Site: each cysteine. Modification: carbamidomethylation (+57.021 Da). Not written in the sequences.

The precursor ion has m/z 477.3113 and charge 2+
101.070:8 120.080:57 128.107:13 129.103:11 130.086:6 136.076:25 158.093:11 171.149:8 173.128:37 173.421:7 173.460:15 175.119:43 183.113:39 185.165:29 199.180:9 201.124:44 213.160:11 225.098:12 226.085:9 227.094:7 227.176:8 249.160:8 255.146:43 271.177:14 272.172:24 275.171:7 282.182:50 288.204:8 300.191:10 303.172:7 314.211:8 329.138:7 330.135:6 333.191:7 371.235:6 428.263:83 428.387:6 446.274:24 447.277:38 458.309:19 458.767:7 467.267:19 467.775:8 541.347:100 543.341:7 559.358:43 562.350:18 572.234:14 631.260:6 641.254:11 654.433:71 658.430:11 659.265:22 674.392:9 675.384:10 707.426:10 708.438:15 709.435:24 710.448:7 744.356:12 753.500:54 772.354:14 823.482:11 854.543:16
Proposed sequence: VTVILGVPR (near certain)
Modifications: none
Chemical formula: C44H80N12O11
Mass error: +1.1 ppm
Backbone bonds with an ion: 8 of 8
Taxon: Fusobacterium nucleatum
Precursor neutral mass: 952.608 Da
Order not shown by the fragments: none
Assigned peaks:
101.070 8 n/a
120.080 57 n/a
128.107 13 n/a
129.103 11 n/a
130.086 6 n/a
136.076 25 n/a
158.093 11 y1-17
171.149 8 n/a
173.128 37 a2
173.421 7 n/a
173.460 15 n/a
175.119 43 y1
183.113 39 b2-18
185.165 29 internal VI-28
199.180 9 internal IL-28
201.124 44 b2
213.160 11 internal VI
225.098 12 n/a
226.085 9 n/a
227.094 7 n/a
227.176 8 internal IL
249.160 8 n/a
255.146 43 y2-17
271.177 14 y5^2+
272.172 24 y2
275.171 7 n/a
282.182 50 b3-18
288.204 8 n/a
300.191 10 b3
303.172 7 n/a
314.211 8 n/a
329.138 7 n/a
330.135 6 n/a
333.191 7 n/a
371.235 6 y3
428.263 83 y4
428.387 6 n/a
446.274 24 n/a
447.277 38 n/a
458.309 19 n/a
458.767 7 n/a
467.267 19 n/a
467.775 8 n/a
541.347 100 y5
543.341 7 n/a
559.358 43 n/a
562.350 18 n/a
572.234 14 n/a
631.260 6 n/a
641.254 11 n/a
654.433 71 y6
658.430 11 n/a
659.265 22 n/a
674.392 9 n/a
675.384 10 n/a
707.426 10 n/a
708.438 15 n/a
709.435 24 n/a
710.448 7 n/a
744.356 12 n/a
753.500 54 y7
772.354 14 n/a
823.482 11 n/a
854.543 16 y8

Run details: Sample species: Fusobacterium nucleatum subsp. nucleatum ATCC 23726. The sample: strain: ATCC 23726. Peptides were generated by digestion with trypsin. MS instrument: Orbitrap Fusion | fragmentation: HCD.